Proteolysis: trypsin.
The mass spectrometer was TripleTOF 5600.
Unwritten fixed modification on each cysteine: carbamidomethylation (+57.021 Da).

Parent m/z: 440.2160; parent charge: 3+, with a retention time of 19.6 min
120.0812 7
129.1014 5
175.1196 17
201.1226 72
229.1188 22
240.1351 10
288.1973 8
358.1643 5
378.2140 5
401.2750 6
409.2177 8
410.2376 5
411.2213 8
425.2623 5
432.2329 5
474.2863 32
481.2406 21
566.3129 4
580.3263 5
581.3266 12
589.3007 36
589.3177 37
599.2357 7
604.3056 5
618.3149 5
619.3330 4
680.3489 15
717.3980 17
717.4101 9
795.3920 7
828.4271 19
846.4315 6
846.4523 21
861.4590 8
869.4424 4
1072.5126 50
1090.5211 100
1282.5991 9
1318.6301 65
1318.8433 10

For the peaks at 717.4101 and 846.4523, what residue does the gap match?
A difference of 129.0422 is observed; it matches glutamate (E), residue mass 129.0426.

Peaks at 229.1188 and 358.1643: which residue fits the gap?
Observed difference: 129.0455. Matching residue: glutamate (E). Residue mass: 129.0426.

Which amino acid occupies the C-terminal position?
Arginine [R].

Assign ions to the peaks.
m/z 175.1196: y(1)
m/z 201.1226: a(2)
m/z 229.1188: b(2)
m/z 358.1643: b(3)
m/z 474.2863: y(3)
m/z 481.2406: y(7)++
m/z 589.3177: y(4)
m/z 717.4101: y(5)
m/z 828.4271: y(6)-H2O
m/z 846.4523: y(6)
m/z 1072.5126: y(8)-H2O
m/z 1090.5211: y(8)
m/z 1318.6301: p

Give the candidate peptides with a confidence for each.
DLEDEKDWIR
Est. probability: 90%